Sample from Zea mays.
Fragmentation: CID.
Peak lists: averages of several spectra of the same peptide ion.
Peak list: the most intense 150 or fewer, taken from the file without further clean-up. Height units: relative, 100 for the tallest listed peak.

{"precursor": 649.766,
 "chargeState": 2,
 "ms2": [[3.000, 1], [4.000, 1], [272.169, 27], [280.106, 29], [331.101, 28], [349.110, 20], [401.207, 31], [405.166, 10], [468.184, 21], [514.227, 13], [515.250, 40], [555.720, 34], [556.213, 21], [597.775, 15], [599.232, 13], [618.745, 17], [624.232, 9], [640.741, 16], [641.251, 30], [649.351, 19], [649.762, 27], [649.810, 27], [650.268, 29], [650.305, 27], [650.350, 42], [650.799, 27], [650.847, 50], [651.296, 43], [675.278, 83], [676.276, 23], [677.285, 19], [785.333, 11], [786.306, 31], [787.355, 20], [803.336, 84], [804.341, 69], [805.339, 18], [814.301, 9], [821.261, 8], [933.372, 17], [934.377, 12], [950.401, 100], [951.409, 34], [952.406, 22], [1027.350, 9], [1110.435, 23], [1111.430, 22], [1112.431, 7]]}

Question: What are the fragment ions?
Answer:
* 272.169 = y2 +PR
* 401.207 = y3 +E
* 515.250 = y4 +N
* 675.278 = y5 +C[Carbamidomethyl]
* 803.336 = y6 +Q
* 950.401 = y7 +F
* 1110.435 = y8 +C[Carbamidomethyl]
* 555.720 = y8++
* 599.232 = y9++ +S
* 349.110 = b3 +TSC[Carbamidomethyl]
* 624.232 = b5 +FQ
* 1027.350 = b8 +C[Carbamidomethyl]NE
* 785.333 = y6-H2O
* 786.306 = y6-NH3
* 933.372 = y7-NH3
* 331.101 = b3-H2O
* 640.741 = prec-H2O++
* 641.251 = prec-NH3++
* 649.762 = prec++
* 556.213 = y8++ iso1
* 650.268 = prec++ iso1
* 676.276 = y5 iso1
* 677.285 = y5 iso2
* 804.341 = y6 iso1
* 805.339 = y6 iso2
* 934.377 = y7-NH3 iso1
* 951.409 = y7 iso1
* 952.406 = y7 iso2
* 1111.430 = y8 iso1
* 1112.431 = y8 iso2

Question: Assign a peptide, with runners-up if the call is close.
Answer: TSC[Carbamidomethyl]FQC[Carbamidomethyl]NEPR
ID confidence: high

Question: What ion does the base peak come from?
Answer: At m/z 950.401 the ion is y7, which denotes the last 7 residues (FQCNEPR), charge 1+.

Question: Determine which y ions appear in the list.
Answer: y2, y3, y4, y5, y6, y7, y8 and y9.

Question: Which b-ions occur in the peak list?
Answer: b3, b5 and b8.